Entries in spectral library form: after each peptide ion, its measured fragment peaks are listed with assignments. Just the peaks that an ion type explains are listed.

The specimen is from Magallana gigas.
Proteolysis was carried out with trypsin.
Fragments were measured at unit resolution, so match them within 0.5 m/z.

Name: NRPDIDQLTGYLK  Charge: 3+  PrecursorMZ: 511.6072
    356.37/0.159 <b6++>
    420.23/0.293 <b7++>
    469.56/0.121 <y8++>
    476.90/1.000 <b8++>
    480.32/0.296 <y4>
    481.30/0.069 <y4 isotope>
    483.34/0.076 <b4>
    527.41/0.357 <b9++>
    581.34/0.710 <y5>
    582.37/0.166 <y5 isotope>
    596.40/0.159 <b5>
    637.26/0.072 <b11++>
    676.40/0.079 <y6-H2O>
    694.25/0.469 <b12++ or y6>
    711.40/0.157 <b6>
    822.49/0.119 <y7>
    839.43/0.095 <b7>
Match confidence: 0.99

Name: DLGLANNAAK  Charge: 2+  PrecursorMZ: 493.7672
    201.10/0.153 <a2 or y2-NH3>
    229.16/0.103 <b2>
    286.20/0.121 <b3>
    371.26/0.090 <a4>
    379.84/0.062 <y8++>
    399.29/0.223 <b4>
    436.48/0.051 <y9++>
    470.26/0.084 <b5>
    471.13/0.033 <b5 isotope>
    484.93/0.484 <prec-H2O++>
    517.19/0.127 <y5>
    588.32/1.000 <y6>
    589.26/0.111 <y6 isotope>
    701.35/0.069 <y7>
    758.41/0.465 <y8>
    759.41/0.104 <y8 isotope>
Match confidence: 0.99